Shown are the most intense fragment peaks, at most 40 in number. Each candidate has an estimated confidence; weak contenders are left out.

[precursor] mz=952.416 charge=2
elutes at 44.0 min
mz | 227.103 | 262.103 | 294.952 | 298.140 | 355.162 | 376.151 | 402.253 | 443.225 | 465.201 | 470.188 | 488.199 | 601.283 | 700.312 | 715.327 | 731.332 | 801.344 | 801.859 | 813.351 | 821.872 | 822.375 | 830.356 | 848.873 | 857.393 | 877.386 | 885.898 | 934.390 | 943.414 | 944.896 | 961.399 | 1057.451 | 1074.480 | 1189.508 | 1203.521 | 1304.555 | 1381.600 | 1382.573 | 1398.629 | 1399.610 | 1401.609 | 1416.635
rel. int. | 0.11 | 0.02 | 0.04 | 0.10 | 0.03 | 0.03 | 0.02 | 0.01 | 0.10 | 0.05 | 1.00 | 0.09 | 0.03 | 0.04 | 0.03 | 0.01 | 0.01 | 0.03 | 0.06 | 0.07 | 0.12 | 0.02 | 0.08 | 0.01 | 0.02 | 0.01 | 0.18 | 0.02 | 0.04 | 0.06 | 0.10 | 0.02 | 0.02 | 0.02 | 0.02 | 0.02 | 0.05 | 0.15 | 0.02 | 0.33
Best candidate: QKADEEEMLDNLPEAGD, secure, 99%
Modified residues: none
Explained intensity: 89%
Backbone bonds with an ion: 11 of 16
From protein: Ubiquitin-conjugating enzyme E2 T (UBE2T, Q9NPD8)
Protein's organism: Homo sapiens
Precursor neutral mass: 1902.817 Da
Fragment matches: {"227.103": "PE internal", "262.103": "y3", "298.140": "PEA internal", "355.162": "PEAG internal", "443.225": "b4", "470.188": "y5-H2O", "488.199": "y5", "601.283": "y6", "700.312": "b12-NH3++", "715.327": "y7", "813.351": "b14-NH3++", "821.872": "b14++", "822.375": "b14++ M+1", "830.356": "b7", "848.873": "b15-NH3++", "857.393": "b15++", "877.386": "b16-NH3++", "885.898": "b16++", "943.414": "precursor-H2O++", "961.399": "b8", "1057.451": "b9-NH3", "1074.480": "b9", "1189.508": "b10", "1203.521": "y11", "1398.629": "b12-H2O", "1399.610": "b12-NH3", "1416.635": "b12"}

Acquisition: The sample under study is from Homo sapiens. Fragmentation was done with HCD.